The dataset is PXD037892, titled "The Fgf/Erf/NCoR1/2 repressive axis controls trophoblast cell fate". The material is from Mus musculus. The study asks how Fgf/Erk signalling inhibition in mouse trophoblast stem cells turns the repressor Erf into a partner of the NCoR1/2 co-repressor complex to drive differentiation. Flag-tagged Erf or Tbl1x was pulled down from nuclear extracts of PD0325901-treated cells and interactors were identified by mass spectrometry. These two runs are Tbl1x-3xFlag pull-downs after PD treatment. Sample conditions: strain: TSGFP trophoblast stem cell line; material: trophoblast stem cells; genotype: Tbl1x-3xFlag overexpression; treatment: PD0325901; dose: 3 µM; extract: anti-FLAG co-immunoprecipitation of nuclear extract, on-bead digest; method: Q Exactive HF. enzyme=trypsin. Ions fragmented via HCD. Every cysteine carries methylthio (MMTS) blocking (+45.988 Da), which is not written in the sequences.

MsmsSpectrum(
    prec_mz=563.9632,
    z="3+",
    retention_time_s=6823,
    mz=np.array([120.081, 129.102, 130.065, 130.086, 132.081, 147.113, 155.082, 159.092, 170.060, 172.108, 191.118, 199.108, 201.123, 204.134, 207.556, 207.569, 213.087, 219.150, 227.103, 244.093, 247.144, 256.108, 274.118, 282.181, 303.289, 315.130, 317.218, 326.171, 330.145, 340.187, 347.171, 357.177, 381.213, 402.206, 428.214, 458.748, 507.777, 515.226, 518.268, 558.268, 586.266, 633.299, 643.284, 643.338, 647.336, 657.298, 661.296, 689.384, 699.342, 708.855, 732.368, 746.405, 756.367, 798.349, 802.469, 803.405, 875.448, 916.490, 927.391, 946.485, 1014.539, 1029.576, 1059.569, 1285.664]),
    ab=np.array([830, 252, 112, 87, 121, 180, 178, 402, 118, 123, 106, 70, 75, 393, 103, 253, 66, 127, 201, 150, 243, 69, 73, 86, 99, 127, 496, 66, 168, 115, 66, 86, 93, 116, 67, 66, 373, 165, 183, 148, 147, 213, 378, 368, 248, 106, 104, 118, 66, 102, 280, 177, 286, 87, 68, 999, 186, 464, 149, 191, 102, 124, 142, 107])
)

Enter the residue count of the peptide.
The peptide is 15 residues long.

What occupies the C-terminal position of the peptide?
Lysine, K.

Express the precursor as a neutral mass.
1688.868 Da, which is the difference m/z − 1.00728 multiplied by 3.

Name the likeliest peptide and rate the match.
QAFADQLIAVDHYAK
Assignment confidence: 0.90

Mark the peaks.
{"imm. F": 120.081, "y1-H2O": 129.102, "y1-NH3": 130.086, "y1": 147.113, "a2": 172.108, "y2-NH3": 201.123, "internal DQ": 244.093, "internal ADQ": 315.130, "b3-NH3": 330.145, "b3": 347.171, "internal DQL": 357.177, "y3": 381.213, "y7++": 402.206, "internal ADQL": 428.214, "y8++": 458.748, "b5-H2O": 515.226, "y4": 518.268, "y5": 633.299, "b6-H2O": 643.284, "b6": 661.296, "y6": 732.368, "b7-H2O": 756.367, "y7": 803.405, "y8": 916.490, "y9": 1029.576}

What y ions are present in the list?
y1, y3, y4, y5, y6, y7, y8 and y9.

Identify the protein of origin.
Spectrin alpha chain, non-erythrocytic 1 (Sptan1, P16546), residues 1505 to 1519.